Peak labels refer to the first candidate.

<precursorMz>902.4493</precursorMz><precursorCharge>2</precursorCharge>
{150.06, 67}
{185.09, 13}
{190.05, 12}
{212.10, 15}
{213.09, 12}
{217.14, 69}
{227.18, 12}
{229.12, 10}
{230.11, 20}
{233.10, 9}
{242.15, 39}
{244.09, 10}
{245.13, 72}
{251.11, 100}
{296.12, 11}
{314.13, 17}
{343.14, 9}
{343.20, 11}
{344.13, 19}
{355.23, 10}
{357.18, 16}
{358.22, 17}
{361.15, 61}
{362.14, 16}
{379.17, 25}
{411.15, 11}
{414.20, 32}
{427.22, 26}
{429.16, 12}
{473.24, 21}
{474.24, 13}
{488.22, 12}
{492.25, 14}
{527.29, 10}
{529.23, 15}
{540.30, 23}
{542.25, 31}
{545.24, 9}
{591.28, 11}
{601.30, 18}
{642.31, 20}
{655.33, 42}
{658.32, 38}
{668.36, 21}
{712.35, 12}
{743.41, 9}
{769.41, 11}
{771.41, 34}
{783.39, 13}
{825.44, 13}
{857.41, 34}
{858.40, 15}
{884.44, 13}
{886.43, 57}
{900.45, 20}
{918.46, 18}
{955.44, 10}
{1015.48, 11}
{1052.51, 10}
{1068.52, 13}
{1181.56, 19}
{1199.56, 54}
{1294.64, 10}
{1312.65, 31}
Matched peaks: 150.06 is y1 +M; 251.11 is y2 +T; 379.17 is y3 +Q; 492.25 is y4 +L; 918.46 is y8; 245.13 is b2 +MI; 358.22 is b3 +L; 473.24 is b4 +D; 601.30 is b5 +Q; 658.32 is b6 +G; 771.41 is b7 +I; 886.43 is b8 +D; 1199.56 is b11 +PSE; 1312.65 is b12 +L; 233.10 is y2-18; 361.15 is y3-18; 362.14 is y3-17; 474.24 is y4-18; 900.45 is y8-18; 1015.48 is y9-18; 1052.51 is b10-18; 1181.56 is b11-18; 1294.64 is b12-18; 217.14 is a2; 743.41 is a7; 185.09 is int. PS; 212.10 is int. QT-18; 213.09 is int. DP; 227.18 is int. IL; 229.12 is int. LD; 230.11 is int. QT; 242.15 is int. LQ; 244.09 is int. DQ; 296.12 is int. PSE-18; 314.13 is int. PSE; 343.20 is int. LQT; 355.23 is int. LLQ; 357.18 is int. LDQ; 414.20 is int. LDQG; 427.22 is int. PSEL; 429.16 is int. DPSE; 540.30 is int. PSELL; 668.36 is int. PSELLQ
Proposed peptides:
  MILDQGIDPSELLQTM (prob. 99%)
PTMs: none
Formula: C77H130N18O27S2
Monoisotopic mass: 1802.8794 Da
Precursor error: +2.6 ppm
Matched intensity: 77%
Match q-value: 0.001
Protein: DNA-binding protein (GPY51_17440, A0A6L9JMI1)
Organism: Photorhabdus laumondii
Observed mass: 1802.884 Da
Cleavage: one end was not made by the enzyme
Order not shown by the fragments: M1-I2, P9-E11

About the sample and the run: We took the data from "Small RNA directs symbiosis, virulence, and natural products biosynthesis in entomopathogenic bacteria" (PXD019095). Material from Photorhabdus laumondii was analysed. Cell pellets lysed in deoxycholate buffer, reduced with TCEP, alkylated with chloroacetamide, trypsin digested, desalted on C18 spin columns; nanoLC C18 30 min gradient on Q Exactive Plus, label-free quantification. For digestion, trypsin was used.